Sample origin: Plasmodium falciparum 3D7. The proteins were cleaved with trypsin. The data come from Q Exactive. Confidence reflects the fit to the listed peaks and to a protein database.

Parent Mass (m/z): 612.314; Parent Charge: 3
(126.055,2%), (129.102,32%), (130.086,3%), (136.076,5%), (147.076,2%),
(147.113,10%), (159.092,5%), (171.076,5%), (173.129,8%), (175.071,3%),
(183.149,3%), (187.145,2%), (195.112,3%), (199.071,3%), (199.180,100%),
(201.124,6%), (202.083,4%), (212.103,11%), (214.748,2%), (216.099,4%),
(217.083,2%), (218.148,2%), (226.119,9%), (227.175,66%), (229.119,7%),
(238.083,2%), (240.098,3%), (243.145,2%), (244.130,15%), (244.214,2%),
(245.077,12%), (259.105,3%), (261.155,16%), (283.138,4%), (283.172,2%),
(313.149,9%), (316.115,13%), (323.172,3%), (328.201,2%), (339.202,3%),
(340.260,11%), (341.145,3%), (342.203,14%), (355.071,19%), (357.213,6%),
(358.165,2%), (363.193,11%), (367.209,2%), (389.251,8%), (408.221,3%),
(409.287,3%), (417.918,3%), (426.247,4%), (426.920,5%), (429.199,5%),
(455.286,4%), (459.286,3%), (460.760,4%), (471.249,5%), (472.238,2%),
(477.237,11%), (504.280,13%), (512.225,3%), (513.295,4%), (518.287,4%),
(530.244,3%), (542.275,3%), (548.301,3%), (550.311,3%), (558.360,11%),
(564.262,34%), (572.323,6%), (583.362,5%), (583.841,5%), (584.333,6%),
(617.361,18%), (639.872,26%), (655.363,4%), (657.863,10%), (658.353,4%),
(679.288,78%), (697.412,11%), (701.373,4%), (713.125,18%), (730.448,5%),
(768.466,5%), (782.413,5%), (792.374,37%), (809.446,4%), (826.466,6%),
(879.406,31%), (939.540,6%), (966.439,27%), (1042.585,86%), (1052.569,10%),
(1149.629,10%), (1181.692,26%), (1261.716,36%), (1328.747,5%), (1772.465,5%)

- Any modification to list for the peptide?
  Negative.

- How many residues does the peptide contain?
  17 residues long.

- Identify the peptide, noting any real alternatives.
  1) ILLLDEATSSLDSNSEK	99%

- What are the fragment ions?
  199.18: a2
679.29: y6
227.18: b2
792.37: y7
564.26: y5
129.10: y1-H2O
879.41: y8
966.44: y9
342.20: internal LLD
316.12: internal DEA
697.41: b6
340.26: b3
147.11: y1
471.25: internal LLDE
429.20: internal LDEA
455.29: internal LLLD
130.09: y1-NH3

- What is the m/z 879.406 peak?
  The peak at m/z 879.406 belongs to y8, i.e. the last 8 residues (SLDSNSEK), charge 1+.